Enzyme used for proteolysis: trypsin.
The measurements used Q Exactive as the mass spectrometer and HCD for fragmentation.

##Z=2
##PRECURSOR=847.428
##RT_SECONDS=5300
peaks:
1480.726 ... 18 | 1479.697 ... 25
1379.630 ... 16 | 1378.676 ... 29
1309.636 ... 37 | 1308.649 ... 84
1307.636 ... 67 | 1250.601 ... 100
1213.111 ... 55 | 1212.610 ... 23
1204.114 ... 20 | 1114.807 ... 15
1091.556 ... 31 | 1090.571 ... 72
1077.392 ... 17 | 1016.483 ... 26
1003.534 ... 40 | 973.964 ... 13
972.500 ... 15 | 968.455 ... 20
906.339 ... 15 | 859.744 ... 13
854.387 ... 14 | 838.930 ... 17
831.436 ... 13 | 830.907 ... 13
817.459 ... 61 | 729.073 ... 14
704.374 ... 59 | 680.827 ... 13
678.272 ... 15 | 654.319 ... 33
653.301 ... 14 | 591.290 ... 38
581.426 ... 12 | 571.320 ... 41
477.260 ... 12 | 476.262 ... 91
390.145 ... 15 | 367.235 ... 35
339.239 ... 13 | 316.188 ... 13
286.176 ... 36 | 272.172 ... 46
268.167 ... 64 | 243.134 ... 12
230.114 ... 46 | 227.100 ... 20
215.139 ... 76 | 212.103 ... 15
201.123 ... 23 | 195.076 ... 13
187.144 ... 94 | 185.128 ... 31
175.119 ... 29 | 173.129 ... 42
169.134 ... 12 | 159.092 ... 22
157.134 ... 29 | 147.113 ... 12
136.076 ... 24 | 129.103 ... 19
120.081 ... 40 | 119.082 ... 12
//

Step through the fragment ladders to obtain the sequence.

The precursor at m/z 847.428, charge 2+, has a neutral mass of 1692.841 Da.

y ions read from the C-terminal end; the starting point is water plus a proton (19.018):
y1 175.119: +156.101 = R
y2 272.172: +97.053 = P
y4 476.262: +204.090 = possibly F + G (order not shown)
y5 591.290: +115.028 = D
y6 704.374: +113.084 = L/I
y7 817.459: +113.085 = L/I
y8 1003.534: +186.075 = W
y9 1090.571: +87.037 = S
y10 1250.601: +160.030 = C(+57.02)
y12 1479.697: +229.096 = possibly Q + T (order not shown)
What remains between the final y ion and the whole peptide (MH+)? 214.15 = possibly L/I + T (order not shown)

Stepping through the b ions from the N-terminus, beginning from a proton (1.007):
b2 215.139: +214.132 = possibly L/I + T (order not shown)
b3 316.188: +101.049 = T

From b 316.188, y 1250.601 and the neutral mass: 128.07 = Q

Together the steps give {214.132}TQC(+57.02)SWLLD{204.090}PR, with each open stretch written as its mass. Mass does not tell L from I, so L stands for either.

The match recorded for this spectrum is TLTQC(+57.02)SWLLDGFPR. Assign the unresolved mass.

Gap 214.132 -> TL (214.132)
Gap 204.090 -> GF (204.090)
The whole peptide comes to 1692.829 Da, against 1692.841 measured.

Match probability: 0.99
Peak annotations: y1 175.119; y2 272.172; y4 476.262; y5 591.290; y6 704.374; y7 817.459; y8 1003.534; y9 1090.571; y10 1250.601; y12 1479.697; b2 215.139; b3 316.188; y11-H2O^2+ 680.827; a2 187.144; TQ-H2O internal 212.103; TQ internal 230.114; TQC(+57.02) internal 390.145; imm(F) 120.081; imm(W) 159.092